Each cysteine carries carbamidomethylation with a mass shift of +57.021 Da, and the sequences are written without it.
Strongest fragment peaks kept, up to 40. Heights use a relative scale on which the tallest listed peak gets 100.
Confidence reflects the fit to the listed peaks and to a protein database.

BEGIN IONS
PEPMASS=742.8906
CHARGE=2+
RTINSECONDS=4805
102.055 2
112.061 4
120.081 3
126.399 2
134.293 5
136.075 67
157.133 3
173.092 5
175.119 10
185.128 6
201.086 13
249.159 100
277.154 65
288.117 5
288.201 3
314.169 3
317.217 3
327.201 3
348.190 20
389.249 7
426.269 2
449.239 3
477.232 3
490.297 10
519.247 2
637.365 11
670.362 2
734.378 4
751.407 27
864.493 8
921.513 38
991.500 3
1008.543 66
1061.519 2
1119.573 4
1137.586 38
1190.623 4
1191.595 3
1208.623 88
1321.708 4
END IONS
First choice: YLAESGLNFTTIR, probability 0.99
Formula: C67H105N17O21 | Monoisotopic mass: 1483.7671 Da | Precursor error: -0.3 ppm | Bonds covered: 12 of 12 | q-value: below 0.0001 | Organism: Marchantia polymorpha | Residues the ladder does not order: none
Peak annotations:
- 102.06: imm. E
- 120.08: imm. F
- 136.08: imm. Y
- 157.13: int. LA-CO
- 173.09: int. AE-CO
- 175.12: y1
- 185.13: int. LA
- 201.09: int. AE
- 249.16: a2
- 277.15: b2
- 288.12: int. AES
- 288.20: y2
- 314.17: int. LAE
- 348.19: b3
- 389.25: y3
- 449.24: a4
- 477.23: b4
- 490.30: y4
- 637.37: y5
- 751.41: y6
- 864.49: y7
- 921.51: y8
- 1008.54: y9
- 1119.57: y10-H2O
- 1137.59: y10
- 1190.62: y11-H2O
- 1191.60: y11-NH3
- 1208.62: y11
- 1321.71: y12

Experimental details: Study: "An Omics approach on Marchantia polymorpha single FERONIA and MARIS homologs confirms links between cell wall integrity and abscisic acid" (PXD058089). The biological material was derived from Marchantia polymorpha. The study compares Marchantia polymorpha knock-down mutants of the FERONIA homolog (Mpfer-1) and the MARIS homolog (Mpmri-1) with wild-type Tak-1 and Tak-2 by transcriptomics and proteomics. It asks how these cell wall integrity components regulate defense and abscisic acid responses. Experimental condition: run type: fraction series; material: thallus with rhizoids; pooled conditions: Tak-1, Tak-2, Mpfer-1, Mpmri-1; extract: strong cation exchange fractionation; fraction: SCX fraction 8. The protein sample was treated with trypsin for digestion. The instrument was Q Exactive Plus, and the fragmentation method was HCD.